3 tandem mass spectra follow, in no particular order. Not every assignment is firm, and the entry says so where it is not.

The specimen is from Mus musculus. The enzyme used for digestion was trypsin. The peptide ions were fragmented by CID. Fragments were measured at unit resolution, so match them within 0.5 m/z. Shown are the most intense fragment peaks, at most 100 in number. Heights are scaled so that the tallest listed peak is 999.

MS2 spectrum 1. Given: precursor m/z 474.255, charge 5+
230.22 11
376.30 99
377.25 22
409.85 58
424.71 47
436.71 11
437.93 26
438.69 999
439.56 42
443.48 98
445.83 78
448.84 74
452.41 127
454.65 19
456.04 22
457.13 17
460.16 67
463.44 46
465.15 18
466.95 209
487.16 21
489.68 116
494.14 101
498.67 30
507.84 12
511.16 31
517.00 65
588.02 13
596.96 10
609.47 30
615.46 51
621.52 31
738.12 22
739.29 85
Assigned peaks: 376.30 y_1 +K(+229.16), 409.85 y_5++, 438.69 b_5++, 377.25 y_1 iso1
Peptide matches:
1. (+229.16)-LFTFHADIC(+57.02)TLPDTEK(+229.16) at M+1 - uncertain, 50%

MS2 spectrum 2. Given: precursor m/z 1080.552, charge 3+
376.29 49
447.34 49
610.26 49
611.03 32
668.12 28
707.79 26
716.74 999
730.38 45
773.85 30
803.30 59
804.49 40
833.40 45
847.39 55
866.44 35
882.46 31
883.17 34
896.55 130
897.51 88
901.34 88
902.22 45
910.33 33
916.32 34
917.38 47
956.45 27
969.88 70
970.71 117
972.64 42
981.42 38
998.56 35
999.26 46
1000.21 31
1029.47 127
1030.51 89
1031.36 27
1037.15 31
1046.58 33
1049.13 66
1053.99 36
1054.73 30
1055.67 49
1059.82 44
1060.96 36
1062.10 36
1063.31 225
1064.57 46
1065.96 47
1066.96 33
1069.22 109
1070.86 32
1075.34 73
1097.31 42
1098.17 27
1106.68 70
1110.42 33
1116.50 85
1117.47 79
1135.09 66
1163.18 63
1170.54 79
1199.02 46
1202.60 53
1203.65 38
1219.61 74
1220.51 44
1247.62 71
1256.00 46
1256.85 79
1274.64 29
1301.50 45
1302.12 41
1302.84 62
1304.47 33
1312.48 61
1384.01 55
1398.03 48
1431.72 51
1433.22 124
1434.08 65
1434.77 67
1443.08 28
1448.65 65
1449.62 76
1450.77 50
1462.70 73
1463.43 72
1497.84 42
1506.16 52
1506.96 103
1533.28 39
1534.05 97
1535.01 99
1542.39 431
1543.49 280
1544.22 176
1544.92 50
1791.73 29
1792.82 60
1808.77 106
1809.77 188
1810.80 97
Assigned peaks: 376.29 y_1 +K(+229.16), 447.34 y_2 +A, 730.38 y_4 +N(-17.03)W, 901.34 y_6 +GN, 1029.47 y_8 +GA, 1116.50 y_9 +S, 1301.50 y_11 +GQ, 1448.65 y_12 +F, 1808.77 y_15 +NFV, 803.30 b_6, 1219.61 b_9 +IFR, 610.26 b_9++, 1431.72 b_11 +PD, 716.74 b_11++, 896.55 b_14++ +NFV, 969.88 b_15++ +F, 998.56 b_16++ +G, 1202.60 b_9-NH3, 804.49 b_6 iso1, 902.22 y_6 iso1, 1030.51 y_8 iso1, 1203.65 b_9-NH3 iso1, 1220.51 b_9 iso1
Peptide matches:
1. (+229.16)-SGPFGQIFRPDNFVFGQSGAGNN(-17.03)WAK(+229.16) - uncertain, 60%
2. (+229.16)-SGPFGQIFRPDNFVFGQSGAGN(-17.03)NWAK(+229.16) - outside chance, 15%
The doubt is over which residue is modified.

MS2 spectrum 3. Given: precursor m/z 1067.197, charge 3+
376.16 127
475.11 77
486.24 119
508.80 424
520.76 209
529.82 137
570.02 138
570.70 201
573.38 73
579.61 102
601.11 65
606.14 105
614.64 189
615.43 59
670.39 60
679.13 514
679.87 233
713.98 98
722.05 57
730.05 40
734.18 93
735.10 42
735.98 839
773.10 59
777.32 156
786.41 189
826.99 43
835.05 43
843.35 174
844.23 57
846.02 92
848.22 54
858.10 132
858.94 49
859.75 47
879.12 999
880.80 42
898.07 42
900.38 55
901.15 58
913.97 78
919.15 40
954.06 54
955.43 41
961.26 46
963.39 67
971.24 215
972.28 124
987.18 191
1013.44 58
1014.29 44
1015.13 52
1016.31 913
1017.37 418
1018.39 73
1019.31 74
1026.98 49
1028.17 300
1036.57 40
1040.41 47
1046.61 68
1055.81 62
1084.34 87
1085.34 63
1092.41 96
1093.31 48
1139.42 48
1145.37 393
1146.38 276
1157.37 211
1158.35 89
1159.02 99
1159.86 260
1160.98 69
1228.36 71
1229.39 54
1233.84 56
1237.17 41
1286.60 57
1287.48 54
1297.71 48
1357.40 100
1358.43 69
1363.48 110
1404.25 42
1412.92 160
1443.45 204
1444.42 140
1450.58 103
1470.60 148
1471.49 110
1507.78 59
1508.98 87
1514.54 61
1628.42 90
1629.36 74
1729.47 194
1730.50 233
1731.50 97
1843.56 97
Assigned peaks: 376.16 y_1 +K(+229.16), 475.11 y_2 +V, 606.14 y_3 +M, 734.18 y_4 +Q, 848.22 y_5 +N, 1016.31 y_7 +PA, 508.80 y_7++, 1145.37 y_8 +E, 1443.45 y_10 +C(+47.98)F, 1514.54 y_11 +A, 1628.42 y_12 +N, 1729.47 y_13 +T, 1450.58 y_23++, 601.11 b_3 +(+229.16)-AYH, 730.05 b_4 +E, 858.10 b_5 +Q, 971.24 b_6 +L, 486.24 b_6++, 529.82 b_7++ +S, 1157.37 b_8 +V, 579.61 b_8++, 1228.36 b_9 +A, 614.64 b_9++, 1357.40 b_10 +E, 679.13 b_10++, 1470.60 b_11 +I, 735.98 b_11++, 786.41 b_12++ +T, 843.35 b_13++ +N, 879.12 b_14++ +A, 1028.17 b_16++ +C(+47.98)F, 1092.41 b_17++ +E, 1363.48 b_22++, 1412.92 b_23++ +V, 1040.41 b_7-H2O, 1139.42 b_8-H2O, 777.32 b_12-H2O++, 735.10 y_4 iso1, 858.94 b_5 iso1, 972.28 b_6 iso1, 1017.37 y_7 iso1, 1146.38 y_8 iso1, 1158.35 b_8 iso1, 1229.39 b_9 iso1, 1358.43 b_10 iso1, 1444.42 y_10 iso1, 1471.49 b_11 iso1, 1629.36 y_12 iso1, 1730.50 y_13 iso1
Peptide matches:
1. (+229.16)-AYHEQLSVAEITNAC(+47.98)FEPANQMVK(+229.16) - probable, 90%
Modified residues: a TMT 6/10/11-plex tag on the N-terminus, trioxidation on C15 and a TMT 6/10/11-plex tag on K24; Formula: C133[13C]8H221N33[15N]2O45S2; Calculated mass: 3198.5731 Da; Order taken from the database: Y2-H3, C15-F16, P18-A19